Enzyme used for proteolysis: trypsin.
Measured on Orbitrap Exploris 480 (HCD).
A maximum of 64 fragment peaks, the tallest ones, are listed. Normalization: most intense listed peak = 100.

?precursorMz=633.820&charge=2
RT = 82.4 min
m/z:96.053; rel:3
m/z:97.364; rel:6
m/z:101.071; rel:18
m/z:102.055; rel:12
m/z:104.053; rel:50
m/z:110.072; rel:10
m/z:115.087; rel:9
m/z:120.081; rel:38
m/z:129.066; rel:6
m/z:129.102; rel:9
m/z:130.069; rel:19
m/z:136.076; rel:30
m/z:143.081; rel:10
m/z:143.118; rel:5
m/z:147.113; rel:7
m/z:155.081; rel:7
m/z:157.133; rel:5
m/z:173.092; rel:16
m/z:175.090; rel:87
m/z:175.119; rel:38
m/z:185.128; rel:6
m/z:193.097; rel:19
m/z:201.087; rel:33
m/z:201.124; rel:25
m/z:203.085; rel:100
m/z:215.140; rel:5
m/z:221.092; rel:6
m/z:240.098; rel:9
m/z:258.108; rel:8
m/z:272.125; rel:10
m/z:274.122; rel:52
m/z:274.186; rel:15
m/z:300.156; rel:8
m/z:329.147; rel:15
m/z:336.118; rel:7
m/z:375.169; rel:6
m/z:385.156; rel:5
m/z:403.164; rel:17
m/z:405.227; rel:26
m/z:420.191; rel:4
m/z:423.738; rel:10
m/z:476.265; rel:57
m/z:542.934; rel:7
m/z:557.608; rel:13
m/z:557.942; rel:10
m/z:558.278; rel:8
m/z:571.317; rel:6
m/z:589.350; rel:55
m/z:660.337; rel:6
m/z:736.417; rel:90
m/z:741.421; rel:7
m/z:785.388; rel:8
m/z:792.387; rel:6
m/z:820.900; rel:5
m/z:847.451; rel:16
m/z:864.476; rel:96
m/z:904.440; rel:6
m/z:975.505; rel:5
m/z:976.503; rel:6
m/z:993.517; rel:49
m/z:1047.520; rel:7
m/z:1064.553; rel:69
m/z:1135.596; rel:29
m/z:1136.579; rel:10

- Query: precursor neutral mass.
  1265.625 Da. Working: subtract the proton mass 1.00728 from the m/z, then multiply by 2.

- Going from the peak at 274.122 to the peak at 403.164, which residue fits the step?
  The gap amounts to 129.042; the matching residue is glutamate (E) at residue mass 129.043.

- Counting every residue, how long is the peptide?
  11 amino acid residues.

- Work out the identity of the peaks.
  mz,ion
175.119,y1
274.186,y2
405.227,y3
476.265,y4
589.350,y5
736.417,y6
864.476,y7
993.517,y8
1064.553,y9
1135.596,y10
203.085,b2
274.122,b3
403.164,b4
847.451,y7-NH3
975.505,y8-H2O
1047.520,y9-NH3
385.156,b4-H2O
175.090,a2
375.169,a4
115.087,int AA-CO
143.081,int AA
157.133,int LA-CO
173.092,int AE-CO
185.128,int LA
201.087,int AE
240.098,int EQ-H2O
258.108,int EQ
272.125,int AAE
329.147,int AEQ
101.071,imm(Q)
102.055,imm(E)
104.053,imm(M)
120.081,imm(F)
976.503,y8-H2O isotope

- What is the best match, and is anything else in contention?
  MAAEQFLAMVR - near certain, 99%

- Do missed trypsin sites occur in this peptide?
  Zero missed sites.

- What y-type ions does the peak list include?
  y1, y2, y3, y4, y5, y6, y7, y8, y9 and y10.

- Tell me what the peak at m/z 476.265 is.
  m/z 476.265 is assigned as y4, that is, the last 4 residues (AMVR), charge 1+.

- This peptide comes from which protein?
  Transcriptional regulator, TetR family (Pden_0232, A1AYK2), residues 182 to 192.